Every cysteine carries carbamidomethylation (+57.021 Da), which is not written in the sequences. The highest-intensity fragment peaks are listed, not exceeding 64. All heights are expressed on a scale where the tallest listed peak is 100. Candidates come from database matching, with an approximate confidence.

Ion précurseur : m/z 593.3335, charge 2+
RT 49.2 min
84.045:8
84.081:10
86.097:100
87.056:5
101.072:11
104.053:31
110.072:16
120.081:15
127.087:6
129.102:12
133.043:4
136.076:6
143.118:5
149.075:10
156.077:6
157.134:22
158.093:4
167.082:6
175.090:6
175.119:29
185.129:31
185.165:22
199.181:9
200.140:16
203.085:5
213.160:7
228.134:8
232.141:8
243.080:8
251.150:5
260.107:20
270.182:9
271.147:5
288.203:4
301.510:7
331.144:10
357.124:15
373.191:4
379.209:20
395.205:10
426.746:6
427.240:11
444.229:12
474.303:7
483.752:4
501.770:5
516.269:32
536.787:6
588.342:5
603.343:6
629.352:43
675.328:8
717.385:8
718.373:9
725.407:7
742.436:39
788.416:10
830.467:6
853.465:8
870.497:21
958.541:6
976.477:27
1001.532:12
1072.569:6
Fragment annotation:
  86.097 L/I immonium
  629.352 y5
  742.436 y6
  516.269 y4
  185.129 b2
  104.053 M immonium
  175.119 y1
  157.134 a2
  870.497 y7
  379.209 y3
  260.107 MQ internal
  110.072 H immonium
  120.081 F immonium
  1001.532 y8
  444.229 b4
  427.240 y7-NH3 2+
  101.072 Q immonium
  331.144 AMQ internal
  84.045 Q-NH3 immonium
  232.141 y2
  853.465 y7-NH3
  725.407 y6-NH3
  1072.569 y9
  175.090 AM-CO internal
  536.787 y9 2+
  251.150 LH internal
  203.085 AM internal
  373.191 MQI internal
  158.093 y1-NH3
Plausible peptides:
1. IAMQILHFGR (99%)
Modifications: none; Molecular formula: C54H88N16O12S; Monoisotopic mass: 1184.6488 Da; Protein match: NADPH-dependent 2,4-dienoyl-CoA reductase (OGH68_19155, A0ABY6I8Q9); Position in protein: 110-119; Protein's organism: Streptomyces peucetius; Precursor neutral mass: 1184.652 Da

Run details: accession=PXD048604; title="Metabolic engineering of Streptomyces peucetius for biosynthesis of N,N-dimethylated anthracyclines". Biological source: Streptomyces peucetius subsp. caesius. Proteolysis: trypsin. MS/MS on Q Exactive HF, fragmentation by HCD.